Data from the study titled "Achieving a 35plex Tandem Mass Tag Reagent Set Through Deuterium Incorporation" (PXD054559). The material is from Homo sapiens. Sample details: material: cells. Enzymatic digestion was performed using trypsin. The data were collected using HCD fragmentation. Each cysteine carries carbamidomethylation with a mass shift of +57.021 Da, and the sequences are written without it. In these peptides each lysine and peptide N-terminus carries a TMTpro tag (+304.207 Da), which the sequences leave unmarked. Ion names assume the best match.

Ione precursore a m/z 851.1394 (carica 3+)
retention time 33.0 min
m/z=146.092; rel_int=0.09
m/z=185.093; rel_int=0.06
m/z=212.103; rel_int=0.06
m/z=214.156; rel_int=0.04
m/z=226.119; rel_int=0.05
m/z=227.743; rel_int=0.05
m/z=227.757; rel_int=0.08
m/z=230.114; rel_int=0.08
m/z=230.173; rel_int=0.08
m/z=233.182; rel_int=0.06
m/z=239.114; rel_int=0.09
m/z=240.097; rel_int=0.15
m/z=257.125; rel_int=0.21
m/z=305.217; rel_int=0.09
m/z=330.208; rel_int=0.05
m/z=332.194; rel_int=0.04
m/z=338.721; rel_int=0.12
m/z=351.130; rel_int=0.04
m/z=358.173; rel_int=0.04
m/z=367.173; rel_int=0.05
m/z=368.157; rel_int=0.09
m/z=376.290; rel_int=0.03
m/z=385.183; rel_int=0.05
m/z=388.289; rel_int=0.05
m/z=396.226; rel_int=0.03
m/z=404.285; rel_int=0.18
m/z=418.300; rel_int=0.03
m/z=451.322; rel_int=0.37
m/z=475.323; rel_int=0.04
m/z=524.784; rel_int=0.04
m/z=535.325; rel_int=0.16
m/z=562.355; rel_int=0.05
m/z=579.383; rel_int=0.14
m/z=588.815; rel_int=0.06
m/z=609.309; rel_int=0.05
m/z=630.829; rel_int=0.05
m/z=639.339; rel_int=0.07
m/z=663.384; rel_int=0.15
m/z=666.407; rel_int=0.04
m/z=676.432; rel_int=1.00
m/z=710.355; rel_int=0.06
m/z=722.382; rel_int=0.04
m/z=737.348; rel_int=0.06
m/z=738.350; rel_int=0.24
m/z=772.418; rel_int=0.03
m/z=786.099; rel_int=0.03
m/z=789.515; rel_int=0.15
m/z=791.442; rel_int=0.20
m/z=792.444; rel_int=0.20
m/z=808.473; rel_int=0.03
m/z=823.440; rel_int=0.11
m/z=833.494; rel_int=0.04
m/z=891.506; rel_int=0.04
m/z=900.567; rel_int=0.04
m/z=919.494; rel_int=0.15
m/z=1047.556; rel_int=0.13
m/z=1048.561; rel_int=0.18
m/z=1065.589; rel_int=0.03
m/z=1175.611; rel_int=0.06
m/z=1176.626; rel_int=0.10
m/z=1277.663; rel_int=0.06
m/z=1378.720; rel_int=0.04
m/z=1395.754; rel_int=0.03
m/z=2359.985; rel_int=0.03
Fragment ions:
212.103  internal QT-H2O
226.119  internal PQ
230.114  internal QT
257.125  internal QQ
305.217  intact tag
330.208  y3-NH3^2
338.721  y3^2
358.173  internal QQT
376.290  a1
385.183  internal QQQ
404.285  b1
451.322  y1
535.325  b2
562.355  y2-NH3
579.383  y2
663.384  b3
676.432  y3
789.515  y4
791.442  b4
792.444  b4+i
891.506  a5
919.494  b5
1047.556  b6
1048.561  b6+i
1175.611  b7
Best candidate: VMQQQQQTTQQQLPQK at M+1
Probability correct: 0.85
Modified residues: only the fixed ones | Intensity explained: 62% | Backbone bonds with an ion: 11 of 15 | From protein: Splicing factor 3A subunit 1 (SF3A1, Q15459) | Position in protein: 116-131 | Protein's organism: Homo sapiens | Order not fixed by the main ion series: T8-Q12